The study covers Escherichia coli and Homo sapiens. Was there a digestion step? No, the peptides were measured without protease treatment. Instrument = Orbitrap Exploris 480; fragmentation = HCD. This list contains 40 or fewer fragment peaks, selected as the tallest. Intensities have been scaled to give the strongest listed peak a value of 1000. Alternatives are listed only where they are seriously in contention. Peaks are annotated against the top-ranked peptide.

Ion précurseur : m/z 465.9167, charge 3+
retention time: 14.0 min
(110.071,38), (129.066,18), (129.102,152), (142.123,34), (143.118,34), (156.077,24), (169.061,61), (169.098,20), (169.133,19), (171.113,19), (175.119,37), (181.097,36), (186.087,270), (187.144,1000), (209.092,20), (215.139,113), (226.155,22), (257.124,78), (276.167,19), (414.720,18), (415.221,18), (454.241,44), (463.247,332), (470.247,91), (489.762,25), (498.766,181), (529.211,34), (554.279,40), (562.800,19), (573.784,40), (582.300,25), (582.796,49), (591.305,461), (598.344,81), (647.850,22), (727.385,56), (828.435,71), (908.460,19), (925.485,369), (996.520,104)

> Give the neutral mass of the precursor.
Evaluating 3 × (m/z − 1.00728) gives 1394.728 Da.

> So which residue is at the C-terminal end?
Arginine (R).

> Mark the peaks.
imm(H) 110.07, int IG-28 143.12, int AP 169.10, int IG 171.11, y1 175.12, int GQ 186.09, a2 187.14, b2 215.14, int GQA 257.12, y2 276.17, y7^2 414.72, y7^2 isotope 415.22, y8-18^2 454.24, y8^2 463.25, y4 470.25, y9-18^2 489.76, y9^2 498.77, y10-17^2 554.28, y10^2 562.80, y11-18^2 582.30, y11-17^2 582.80, y11^2 591.31, y5 598.34, y12^2 647.85, y6 727.39, y7 828.44, y8-17 908.46, y8 925.49, y9 996.52

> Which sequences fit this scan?
- TIGQAPTEKGHTR (0.99)

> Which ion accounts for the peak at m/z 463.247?
m/z 463.247, ion y8^2, the last 8 residues (PTEKGHTR), charge 2+.

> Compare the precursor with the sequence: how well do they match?
Compared with the calculated m/z (465.9162), the error amounts to +1.2 ppm.

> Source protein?
C-1-tetrahydrofolate synthase, cytoplasmic (MTHFD1, P11586, Homo sapiens), residues 545 to 557.